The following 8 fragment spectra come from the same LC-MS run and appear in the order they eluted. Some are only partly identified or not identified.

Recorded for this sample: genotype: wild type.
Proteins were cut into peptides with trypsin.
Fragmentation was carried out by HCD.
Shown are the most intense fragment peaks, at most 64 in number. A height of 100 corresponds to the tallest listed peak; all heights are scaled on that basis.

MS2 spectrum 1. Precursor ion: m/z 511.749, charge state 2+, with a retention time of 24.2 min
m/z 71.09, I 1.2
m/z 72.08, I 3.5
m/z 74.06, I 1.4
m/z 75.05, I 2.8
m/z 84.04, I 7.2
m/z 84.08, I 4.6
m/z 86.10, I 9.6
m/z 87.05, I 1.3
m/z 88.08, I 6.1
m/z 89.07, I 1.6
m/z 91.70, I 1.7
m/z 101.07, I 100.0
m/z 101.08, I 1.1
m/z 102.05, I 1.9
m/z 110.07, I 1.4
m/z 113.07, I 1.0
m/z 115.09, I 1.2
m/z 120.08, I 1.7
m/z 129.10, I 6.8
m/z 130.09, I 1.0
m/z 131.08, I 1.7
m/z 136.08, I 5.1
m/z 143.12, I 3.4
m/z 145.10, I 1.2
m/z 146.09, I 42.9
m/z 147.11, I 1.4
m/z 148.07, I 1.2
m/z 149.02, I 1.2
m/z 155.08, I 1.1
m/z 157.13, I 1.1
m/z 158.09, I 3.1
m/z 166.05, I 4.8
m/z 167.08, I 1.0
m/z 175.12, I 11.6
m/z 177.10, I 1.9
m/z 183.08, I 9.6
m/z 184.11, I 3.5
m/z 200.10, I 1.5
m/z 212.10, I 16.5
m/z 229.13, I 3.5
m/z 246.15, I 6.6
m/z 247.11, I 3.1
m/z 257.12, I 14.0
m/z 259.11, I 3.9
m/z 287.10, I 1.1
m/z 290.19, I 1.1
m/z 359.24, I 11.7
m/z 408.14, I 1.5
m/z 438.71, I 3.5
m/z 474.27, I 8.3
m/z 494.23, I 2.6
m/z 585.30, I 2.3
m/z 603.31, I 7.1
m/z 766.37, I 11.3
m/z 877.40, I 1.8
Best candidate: (cam)-AQYEDIAR (leaning)
Peak labels: 84.04 immonium E-H2O, 86.10 immonium L/I, 101.07 a1, 102.05 immonium E, 136.08 immonium Y, 158.09 y1-NH3, 175.12 y1, 229.13 a2, 246.15 y2, 257.12 b2, 359.24 y3, 408.14 YED internal, 438.71 y7-H2O++, 474.27 y4, 585.30 y5-H2O, 603.31 y5, 766.37 y6, 877.40 y7-NH3

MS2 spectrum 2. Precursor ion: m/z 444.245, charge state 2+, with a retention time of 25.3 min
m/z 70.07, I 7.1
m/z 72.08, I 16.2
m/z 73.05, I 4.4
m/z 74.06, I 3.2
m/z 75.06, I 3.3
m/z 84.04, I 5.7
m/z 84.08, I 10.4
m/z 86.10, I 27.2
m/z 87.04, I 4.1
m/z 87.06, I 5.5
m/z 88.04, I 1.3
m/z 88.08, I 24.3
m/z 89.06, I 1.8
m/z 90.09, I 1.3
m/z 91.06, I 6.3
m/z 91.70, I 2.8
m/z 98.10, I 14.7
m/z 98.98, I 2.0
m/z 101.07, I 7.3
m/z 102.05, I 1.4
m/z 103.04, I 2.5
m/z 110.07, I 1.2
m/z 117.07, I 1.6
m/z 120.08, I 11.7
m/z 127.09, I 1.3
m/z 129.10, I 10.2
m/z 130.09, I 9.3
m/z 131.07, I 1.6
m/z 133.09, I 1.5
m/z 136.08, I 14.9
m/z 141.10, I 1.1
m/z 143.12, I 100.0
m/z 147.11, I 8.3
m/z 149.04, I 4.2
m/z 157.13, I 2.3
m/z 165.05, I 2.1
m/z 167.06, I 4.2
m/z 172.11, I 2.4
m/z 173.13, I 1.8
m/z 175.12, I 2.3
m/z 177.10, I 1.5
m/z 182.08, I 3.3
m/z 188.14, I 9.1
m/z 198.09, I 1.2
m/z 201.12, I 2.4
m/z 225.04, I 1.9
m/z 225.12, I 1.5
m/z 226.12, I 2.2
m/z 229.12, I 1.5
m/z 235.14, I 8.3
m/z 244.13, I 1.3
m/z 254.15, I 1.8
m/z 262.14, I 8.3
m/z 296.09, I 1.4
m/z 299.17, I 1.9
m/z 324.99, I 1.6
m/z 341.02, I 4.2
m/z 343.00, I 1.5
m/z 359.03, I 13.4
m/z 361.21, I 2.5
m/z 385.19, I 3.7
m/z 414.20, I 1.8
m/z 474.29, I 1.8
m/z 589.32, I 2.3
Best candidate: (cam)-LQDLVDK (tentative)
Peak labels: 72.08 immonium V, 84.04 immonium Q-NH3, 84.08 immonium K-NH3, 86.10 immonium L/I, 88.04 immonium D, 101.07 immonium Q, 129.10 y1-H2O, 130.09 y1-NH3, 143.12 a1, 147.11 y1, 201.12 DL-CO internal, 229.12 DL internal, 244.13 y2-H2O, 262.14 y2, 299.17 b2, 361.21 y3, 414.20 b3, 474.29 y4, 589.32 y5

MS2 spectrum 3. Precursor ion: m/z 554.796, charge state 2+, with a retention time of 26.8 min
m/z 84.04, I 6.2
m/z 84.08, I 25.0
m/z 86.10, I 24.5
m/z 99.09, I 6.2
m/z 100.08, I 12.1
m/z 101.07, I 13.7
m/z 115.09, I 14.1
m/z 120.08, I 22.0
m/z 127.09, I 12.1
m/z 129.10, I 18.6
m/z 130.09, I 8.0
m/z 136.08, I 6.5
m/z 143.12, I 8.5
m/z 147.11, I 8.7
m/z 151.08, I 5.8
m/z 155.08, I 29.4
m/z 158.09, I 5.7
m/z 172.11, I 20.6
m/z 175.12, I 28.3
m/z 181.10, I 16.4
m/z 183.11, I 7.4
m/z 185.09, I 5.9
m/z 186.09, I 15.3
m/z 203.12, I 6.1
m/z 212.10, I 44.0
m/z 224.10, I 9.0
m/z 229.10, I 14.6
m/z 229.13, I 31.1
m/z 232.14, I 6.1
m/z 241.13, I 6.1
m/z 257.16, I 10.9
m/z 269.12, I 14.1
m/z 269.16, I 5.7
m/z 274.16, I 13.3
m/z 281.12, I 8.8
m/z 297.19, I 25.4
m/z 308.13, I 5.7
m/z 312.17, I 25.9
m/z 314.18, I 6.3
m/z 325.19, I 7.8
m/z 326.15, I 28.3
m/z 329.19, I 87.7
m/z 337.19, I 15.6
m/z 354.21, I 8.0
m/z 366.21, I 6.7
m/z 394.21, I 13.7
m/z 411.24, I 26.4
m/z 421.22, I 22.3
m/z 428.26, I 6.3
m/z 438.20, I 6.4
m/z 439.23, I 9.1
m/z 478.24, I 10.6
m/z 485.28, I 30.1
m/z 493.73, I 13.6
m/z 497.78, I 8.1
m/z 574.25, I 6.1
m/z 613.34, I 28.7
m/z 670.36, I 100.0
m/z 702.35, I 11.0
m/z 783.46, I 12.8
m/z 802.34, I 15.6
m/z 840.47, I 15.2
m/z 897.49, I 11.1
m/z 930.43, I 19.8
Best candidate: GGPGGLGGAGVPGR (confident)
Intensity explained: 56% | Bonds covered: 11 of 13 | Order taken from the database: G8-A9
Peak labels: 86.10 immonium L/I, 127.09 GP-CO internal, 155.08 GP internal, 158.09 y1-NH3, 175.12 y1, 212.10 b3, 232.14 y2, 241.13 a4, 269.12 b4, 308.13 b5-H2O, 312.17 y3-NH3, 325.19 PGGL internal, 326.15 b5, 329.19 y3, 411.24 y4-NH3, 421.22 b6-H2O, 428.26 y4, 439.23 b6, 478.24 b7-H2O, 485.28 y5, 497.78 y12++, 613.34 y7, 670.36 y8, 783.46 y9, 840.47 y10, 897.49 y11

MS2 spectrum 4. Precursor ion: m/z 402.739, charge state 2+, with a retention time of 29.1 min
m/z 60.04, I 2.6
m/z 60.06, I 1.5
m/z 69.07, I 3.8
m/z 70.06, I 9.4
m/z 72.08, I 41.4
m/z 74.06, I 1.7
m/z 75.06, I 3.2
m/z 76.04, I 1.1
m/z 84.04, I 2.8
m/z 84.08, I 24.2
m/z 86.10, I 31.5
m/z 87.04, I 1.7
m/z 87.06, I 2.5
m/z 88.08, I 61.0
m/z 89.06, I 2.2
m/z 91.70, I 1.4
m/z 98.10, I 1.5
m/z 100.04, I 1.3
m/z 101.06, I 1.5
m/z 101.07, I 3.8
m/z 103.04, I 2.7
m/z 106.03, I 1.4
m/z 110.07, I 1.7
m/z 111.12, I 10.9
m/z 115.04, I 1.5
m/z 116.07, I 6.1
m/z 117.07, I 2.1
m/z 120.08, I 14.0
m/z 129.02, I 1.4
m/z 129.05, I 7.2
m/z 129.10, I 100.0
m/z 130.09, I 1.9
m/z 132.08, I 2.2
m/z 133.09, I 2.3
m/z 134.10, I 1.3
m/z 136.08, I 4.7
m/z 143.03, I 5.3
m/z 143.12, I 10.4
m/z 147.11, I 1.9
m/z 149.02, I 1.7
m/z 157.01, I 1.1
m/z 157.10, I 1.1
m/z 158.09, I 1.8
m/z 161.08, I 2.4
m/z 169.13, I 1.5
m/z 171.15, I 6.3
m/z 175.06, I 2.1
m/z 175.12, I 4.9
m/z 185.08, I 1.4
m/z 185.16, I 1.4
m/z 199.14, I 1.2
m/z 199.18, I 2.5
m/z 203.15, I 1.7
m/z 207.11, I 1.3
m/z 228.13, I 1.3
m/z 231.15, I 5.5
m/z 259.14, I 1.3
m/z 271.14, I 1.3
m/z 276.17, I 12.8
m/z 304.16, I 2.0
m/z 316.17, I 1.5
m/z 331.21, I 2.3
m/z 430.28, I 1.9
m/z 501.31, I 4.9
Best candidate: (cam)-VFAVGVR (tentative)
Peak labels: 72.08 immonium V, 120.08 immonium F, 129.10 a1, 157.10 b1, 158.09 y1-NH3, 175.12 y1, 228.13 AVG internal, 276.17 a2, 304.16 b2, 331.21 y3, 430.28 y4, 501.31 y5

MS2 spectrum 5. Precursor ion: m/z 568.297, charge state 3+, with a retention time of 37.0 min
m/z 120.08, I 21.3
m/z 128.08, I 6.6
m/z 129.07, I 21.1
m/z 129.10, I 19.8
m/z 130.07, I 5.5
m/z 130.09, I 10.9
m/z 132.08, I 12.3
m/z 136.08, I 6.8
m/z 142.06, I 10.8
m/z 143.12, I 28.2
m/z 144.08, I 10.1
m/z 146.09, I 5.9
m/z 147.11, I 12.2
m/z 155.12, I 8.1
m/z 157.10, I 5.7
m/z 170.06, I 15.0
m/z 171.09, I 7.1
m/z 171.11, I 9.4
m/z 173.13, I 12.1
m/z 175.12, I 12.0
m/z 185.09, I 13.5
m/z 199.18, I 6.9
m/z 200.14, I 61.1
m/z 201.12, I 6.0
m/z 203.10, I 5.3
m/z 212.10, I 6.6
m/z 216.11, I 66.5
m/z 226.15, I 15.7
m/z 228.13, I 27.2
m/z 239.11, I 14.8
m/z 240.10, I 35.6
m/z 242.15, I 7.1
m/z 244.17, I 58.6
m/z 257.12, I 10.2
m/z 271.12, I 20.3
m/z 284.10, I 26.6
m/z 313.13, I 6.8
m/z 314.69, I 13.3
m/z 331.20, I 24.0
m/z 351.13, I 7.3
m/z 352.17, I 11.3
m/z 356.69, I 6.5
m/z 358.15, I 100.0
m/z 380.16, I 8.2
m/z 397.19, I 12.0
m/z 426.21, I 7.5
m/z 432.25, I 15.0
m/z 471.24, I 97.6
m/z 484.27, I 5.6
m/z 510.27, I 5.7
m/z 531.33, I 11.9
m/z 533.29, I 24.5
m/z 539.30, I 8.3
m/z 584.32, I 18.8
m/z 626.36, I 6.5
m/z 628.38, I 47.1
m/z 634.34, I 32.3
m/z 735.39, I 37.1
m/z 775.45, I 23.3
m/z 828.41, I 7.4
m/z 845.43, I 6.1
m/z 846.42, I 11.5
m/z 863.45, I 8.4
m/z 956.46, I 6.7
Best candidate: (cam)-WNLLQQQTTTTSPK (leaning)
Peak labels: 129.10 y1-H2O, 130.09 y1-NH3, 147.11 y1, 157.10 y3-H2O++, 185.09 SP internal, 200.14 NL-CO internal, 203.10 TT internal, 216.11 a1, 226.15 y2-H2O, 228.13 NL internal, 242.15 LQ internal, 244.17 y2, 257.12 QQ internal, 331.20 y3, 358.15 b2, 432.25 y4, 471.24 b3, 533.29 y5, 584.32 b4, 634.34 y6, 735.39 y7, 845.43 y8-H2O, 846.42 y8-NH3, 863.45 y8

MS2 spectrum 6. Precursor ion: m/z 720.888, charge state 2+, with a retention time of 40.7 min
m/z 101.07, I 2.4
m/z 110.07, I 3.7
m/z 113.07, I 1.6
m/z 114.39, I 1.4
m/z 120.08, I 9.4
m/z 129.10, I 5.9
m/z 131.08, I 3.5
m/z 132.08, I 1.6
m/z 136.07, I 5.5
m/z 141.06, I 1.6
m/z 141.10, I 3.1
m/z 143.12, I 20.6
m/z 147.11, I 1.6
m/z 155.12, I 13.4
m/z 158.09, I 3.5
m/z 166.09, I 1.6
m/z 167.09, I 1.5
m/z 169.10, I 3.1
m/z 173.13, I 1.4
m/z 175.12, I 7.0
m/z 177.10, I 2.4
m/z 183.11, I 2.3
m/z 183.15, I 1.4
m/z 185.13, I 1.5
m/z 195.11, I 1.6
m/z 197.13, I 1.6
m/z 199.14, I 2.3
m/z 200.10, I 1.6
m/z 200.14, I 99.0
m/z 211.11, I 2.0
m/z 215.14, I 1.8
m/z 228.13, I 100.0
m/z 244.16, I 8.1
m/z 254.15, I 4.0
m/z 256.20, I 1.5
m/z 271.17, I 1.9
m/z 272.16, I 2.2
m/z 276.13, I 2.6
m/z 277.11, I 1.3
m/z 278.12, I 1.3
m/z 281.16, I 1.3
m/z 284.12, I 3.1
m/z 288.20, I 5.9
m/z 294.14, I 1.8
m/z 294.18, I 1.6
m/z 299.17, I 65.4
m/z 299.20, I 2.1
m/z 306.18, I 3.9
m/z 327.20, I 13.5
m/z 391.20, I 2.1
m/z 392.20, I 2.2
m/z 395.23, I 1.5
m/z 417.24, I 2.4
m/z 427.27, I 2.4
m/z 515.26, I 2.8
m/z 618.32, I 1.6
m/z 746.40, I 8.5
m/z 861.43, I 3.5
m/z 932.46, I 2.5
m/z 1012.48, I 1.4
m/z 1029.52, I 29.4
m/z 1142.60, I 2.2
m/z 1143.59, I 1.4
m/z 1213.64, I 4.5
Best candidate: (cam)-GIALPADTVEELR (tentative)
Peak labels: 141.10 PA-CO internal, 158.09 y1-NH3, 169.10 PA internal, 175.12 y1, 185.13 IA internal, 200.14 a2, 228.13 b2, 271.17 a3, 281.16 b3-H2O, 284.12 PAD internal, 288.20 y2, 299.17 b3, 417.24 y3, 515.26 y9++, 746.40 y6, 861.43 y7, 932.46 y8, 1012.48 y9-NH3, 1029.52 y9, 1142.60 y10, 1213.64 y11

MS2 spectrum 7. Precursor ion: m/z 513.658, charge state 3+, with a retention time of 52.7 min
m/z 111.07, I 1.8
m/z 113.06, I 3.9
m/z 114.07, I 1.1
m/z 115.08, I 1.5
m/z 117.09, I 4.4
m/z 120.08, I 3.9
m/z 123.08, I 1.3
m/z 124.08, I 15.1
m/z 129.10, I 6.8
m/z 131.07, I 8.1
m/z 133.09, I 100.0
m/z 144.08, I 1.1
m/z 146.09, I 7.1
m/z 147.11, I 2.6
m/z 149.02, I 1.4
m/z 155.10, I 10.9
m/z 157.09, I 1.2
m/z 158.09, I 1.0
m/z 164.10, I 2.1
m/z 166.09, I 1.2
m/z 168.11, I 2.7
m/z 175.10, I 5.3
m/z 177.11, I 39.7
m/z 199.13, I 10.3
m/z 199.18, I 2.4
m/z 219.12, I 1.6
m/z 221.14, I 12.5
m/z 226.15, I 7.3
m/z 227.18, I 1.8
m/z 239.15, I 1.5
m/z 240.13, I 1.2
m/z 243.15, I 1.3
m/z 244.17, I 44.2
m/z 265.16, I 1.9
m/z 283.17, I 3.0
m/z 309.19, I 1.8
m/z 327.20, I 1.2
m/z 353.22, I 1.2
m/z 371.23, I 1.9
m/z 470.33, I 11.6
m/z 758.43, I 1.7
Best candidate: KVLIQTKAADILPK selected as M+1 (doubtful); alternatively KVLIQ(deam)TKAADILPK (doubtful)
The 1 Da shift has two readings: isotope or deamidation.
Peak labels (best match): 129.10 y1-H2O, 147.11 y1, 226.15 y2-H2O, 244.17 y2, 470.33 y4

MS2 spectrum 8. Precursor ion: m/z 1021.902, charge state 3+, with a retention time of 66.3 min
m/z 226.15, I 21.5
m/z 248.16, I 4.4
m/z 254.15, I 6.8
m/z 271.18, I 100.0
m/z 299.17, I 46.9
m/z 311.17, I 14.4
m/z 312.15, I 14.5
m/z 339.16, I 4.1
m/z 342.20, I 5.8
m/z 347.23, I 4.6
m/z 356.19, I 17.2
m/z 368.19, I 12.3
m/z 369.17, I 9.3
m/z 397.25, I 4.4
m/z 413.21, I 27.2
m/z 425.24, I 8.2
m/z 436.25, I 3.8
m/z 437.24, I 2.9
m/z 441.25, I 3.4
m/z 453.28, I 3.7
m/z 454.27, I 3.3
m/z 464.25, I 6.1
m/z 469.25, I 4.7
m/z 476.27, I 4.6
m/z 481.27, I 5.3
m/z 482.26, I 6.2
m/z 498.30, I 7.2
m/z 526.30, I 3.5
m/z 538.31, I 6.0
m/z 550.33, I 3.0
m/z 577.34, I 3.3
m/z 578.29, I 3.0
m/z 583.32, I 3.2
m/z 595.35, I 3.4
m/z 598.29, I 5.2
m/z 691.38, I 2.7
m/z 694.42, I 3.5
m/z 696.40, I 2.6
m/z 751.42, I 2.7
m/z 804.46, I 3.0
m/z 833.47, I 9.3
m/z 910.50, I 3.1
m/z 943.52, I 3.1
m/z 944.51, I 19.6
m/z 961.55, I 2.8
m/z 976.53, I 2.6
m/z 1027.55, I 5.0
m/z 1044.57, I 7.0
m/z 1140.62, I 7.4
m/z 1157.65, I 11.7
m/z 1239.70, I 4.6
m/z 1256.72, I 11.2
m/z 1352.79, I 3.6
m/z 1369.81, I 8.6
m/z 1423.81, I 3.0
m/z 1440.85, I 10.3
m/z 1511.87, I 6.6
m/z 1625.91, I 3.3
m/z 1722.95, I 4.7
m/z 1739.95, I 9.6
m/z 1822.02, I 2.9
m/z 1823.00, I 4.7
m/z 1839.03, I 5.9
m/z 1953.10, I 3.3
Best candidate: no confident match